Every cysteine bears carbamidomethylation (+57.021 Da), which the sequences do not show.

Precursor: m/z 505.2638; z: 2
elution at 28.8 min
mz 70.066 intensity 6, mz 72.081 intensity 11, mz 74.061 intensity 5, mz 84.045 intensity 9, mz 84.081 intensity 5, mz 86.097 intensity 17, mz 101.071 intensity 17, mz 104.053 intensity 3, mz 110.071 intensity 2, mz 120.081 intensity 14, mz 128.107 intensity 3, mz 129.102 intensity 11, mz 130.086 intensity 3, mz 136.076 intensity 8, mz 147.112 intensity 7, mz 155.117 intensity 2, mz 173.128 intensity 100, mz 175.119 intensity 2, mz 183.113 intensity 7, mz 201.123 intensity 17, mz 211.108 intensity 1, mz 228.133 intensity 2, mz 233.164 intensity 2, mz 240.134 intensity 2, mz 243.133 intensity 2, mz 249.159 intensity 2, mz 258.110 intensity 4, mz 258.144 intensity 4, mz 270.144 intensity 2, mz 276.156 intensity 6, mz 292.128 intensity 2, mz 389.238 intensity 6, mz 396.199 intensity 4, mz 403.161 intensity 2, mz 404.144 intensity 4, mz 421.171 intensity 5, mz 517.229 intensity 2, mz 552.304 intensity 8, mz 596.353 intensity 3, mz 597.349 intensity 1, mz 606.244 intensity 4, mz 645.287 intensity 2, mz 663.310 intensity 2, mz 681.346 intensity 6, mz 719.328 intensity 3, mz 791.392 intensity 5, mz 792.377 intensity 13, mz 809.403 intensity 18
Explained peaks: 72.081: immonium V, 74.061: a1, 84.045: immonium E-H2O, 84.081: immonium K-NH3, 86.097: immonium L/I, 101.071: immonium Q, 129.102: y1-H2O, 130.086: y1-NH3, 136.076: immonium Y, 147.112: y1, 173.128: a2, 183.113: b2-H2O, 201.123: b2, 228.133: int(VQ), 243.133: int(LE), 258.110: int(QE), 258.144: y2-H2O, 276.156: y2, 389.238: y3, 396.199: y6-H2O++, 403.161: int(QEY-H2O), 421.171: int(QEY), 552.304: y4, 681.346: y5, 791.392: y6-H2O, 792.377: y6-NH3, 809.403: y6
Suggested sequence: TVQEYLEK 99%
Modified residues: none; Chemical formula: C45H72N10O16; Calculated mass: 1008.5128 Da; Share of listed intensity explained: 83%; Bonds covered: 6 of 7; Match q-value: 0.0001; From protein: Proteasome subunit alpha type (TGGT1_258150, A0A125YZI1); Location: 167-174; Neutral mass: 1008.513 Da; Order not shown by the fragments: T1-V2

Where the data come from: This sample is of Toxoplasma gondii GT1 origin. Digest: trypsin. Spectrometer: Q Exactive Plus.